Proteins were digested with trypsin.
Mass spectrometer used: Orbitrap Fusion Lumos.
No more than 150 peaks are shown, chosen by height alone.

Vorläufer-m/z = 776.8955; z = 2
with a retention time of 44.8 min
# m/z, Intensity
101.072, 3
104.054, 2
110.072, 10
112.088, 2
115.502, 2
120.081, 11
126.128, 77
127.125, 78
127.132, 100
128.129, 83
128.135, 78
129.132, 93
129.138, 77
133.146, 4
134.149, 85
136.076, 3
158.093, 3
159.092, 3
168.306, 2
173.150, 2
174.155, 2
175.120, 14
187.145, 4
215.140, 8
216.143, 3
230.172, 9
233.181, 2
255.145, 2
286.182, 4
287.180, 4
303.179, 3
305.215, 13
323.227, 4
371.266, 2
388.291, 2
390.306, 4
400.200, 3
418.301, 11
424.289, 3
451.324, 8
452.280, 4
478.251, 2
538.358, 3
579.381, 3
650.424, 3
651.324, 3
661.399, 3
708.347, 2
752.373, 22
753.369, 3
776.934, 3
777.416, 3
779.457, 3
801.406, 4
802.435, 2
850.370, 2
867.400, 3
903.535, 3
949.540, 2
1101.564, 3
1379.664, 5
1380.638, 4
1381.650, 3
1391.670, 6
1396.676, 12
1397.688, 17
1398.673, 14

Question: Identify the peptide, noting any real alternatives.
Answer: [TMTpro]-FSFDTFSNQR (prob. 99%)

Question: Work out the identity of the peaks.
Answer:
  101.072 Imm-Q
  112.088 Imm-R-NH3
  120.081 Imm-F
  126.128 reporter ion
  127.125 reporter ion
  127.132 reporter ion
  128.129 reporter ion
  128.135 reporter ion
  129.132 reporter ion
  129.138 reporter ion
  133.146 reporter ion
  134.149 reporter ion
  158.093 y1-NH3
  175.120 y1
  303.179 y2
  305.215 whole tag
  400.200 y3-NH3
  424.289 a1
  651.324 y5
  752.373 y6
  753.369 y6+i
  801.406 b4
  850.370 y7-NH3
  867.400 y7

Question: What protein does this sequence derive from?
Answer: Aldehyde dehydrogenase family 3 member B3 (Aldh3b3, J3QMK6), residues 430 to 439; the same sequence is also encoded elsewhere (other genes: 1).

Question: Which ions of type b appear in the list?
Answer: b4.